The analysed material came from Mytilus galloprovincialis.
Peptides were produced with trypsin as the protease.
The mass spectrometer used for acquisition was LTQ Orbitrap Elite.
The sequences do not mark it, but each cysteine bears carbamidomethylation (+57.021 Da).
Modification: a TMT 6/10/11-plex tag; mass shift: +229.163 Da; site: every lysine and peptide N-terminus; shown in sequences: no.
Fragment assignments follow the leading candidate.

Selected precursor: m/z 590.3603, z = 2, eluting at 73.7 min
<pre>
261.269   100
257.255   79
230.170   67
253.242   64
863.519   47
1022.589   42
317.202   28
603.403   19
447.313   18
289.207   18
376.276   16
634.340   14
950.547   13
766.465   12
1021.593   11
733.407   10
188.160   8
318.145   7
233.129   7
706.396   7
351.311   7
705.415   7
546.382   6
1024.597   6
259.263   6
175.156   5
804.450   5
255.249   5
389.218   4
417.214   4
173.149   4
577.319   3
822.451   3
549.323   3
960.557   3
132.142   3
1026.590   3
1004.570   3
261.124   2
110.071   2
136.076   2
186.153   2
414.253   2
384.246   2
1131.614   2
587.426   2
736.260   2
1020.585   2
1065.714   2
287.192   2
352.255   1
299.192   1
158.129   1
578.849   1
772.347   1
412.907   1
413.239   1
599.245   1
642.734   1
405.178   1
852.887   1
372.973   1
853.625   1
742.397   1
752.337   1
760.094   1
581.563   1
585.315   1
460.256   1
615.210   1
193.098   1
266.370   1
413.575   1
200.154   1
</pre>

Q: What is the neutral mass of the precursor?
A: The expression (m/z − 1.00728) × 2 evaluates to 1178.706 Da.

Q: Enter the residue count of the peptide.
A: 7 residues.

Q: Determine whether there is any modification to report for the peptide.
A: No modification to report.

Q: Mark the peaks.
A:
376.276  y1 +K
447.313  y2 +A
546.382  y3 +V
603.403  y4 +G
766.465  y5 +Y
863.519  y6 +P
317.202  b1 +S
414.253  b2 +P
577.319  b3 +Y
634.340  b4 +G
733.407  b5 +V
804.450  b6 +A
289.207  a1
549.323  a3
705.415  a5
318.145  PYG internal
417.214  PYGV internal
136.076  Y immonium
230.170  intact tag

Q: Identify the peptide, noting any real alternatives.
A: SPYGVAK
Confidence in the match: 0.98

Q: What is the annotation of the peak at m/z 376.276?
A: m/z: 376.276 | Ion: y1 | Description: the last residue (K), charge 1+